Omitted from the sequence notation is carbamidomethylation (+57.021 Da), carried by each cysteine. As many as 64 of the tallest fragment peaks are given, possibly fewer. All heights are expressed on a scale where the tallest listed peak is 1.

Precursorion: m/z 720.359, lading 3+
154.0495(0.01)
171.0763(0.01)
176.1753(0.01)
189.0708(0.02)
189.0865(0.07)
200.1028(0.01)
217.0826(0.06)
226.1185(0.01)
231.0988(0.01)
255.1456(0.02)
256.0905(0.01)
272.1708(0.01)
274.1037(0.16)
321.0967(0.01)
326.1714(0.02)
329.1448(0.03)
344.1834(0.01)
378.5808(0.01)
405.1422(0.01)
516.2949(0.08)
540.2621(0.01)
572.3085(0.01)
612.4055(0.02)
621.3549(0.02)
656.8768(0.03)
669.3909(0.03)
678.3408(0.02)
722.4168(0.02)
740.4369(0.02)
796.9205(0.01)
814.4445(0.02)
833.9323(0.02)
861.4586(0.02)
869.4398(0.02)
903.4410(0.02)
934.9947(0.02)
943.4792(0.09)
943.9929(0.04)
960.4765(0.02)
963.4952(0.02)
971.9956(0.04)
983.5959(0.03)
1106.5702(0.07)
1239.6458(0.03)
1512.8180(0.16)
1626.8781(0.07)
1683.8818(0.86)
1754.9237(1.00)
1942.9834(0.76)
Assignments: 272.1708: y2 +PR, 516.2949: y4 +ML, 621.3549: y10++, 656.8768: y11++ +A, 1512.8180: y13 +AE, 1626.8781: y14 +N, 1683.8818: y15 +G, 1754.9237: y16 +A, 943.4792: y17++ +M, 1942.9834: y18 +G, 971.9956: y18++, 217.0826: b2 +SE, 274.1037: b3 +G, 405.1422: b4 +M, 255.1456: y2-NH3, 833.9323: y15-NH3++, 869.4398: y16-NH3++, 256.0905: b3-H2O, 189.0865: a2, 189.0708: int. GM
Ranked matches:
1. SEGMAGNAEAVILREDMLPR (confidence 99%)
Molecular formula: C89H151N27O31S2; Monoisotopic mass: 2158.0511 Da; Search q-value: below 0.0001; Precursor neutral mass: 2158.055 Da

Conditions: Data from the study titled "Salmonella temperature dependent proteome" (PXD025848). This one is from Salmonella enterica subsp. enterica serovar Typhimurium str. 14028S. The study examines how Salmonella Typhimurium adapts its proteome to growth outside the host, combining nutrient-rich (LB) or minimal (PCN) medium with growth temperatures from 8 °C to 37 °C. Whole-cell lysates of wild-type cultures at late-log phase were analysed by label-free quantification, with three biological replicates per condition. Each lower temperature was compared with 37 °C in the same medium. Experimental condition: strain: 14028s (NCTC 12023); genotype: wild type; material: whole cell lysate; treatment: growth temperature 20 °C; medium: LB medium. Protein digestion was performed with trypsin. These spectra were measured on Q Exactive.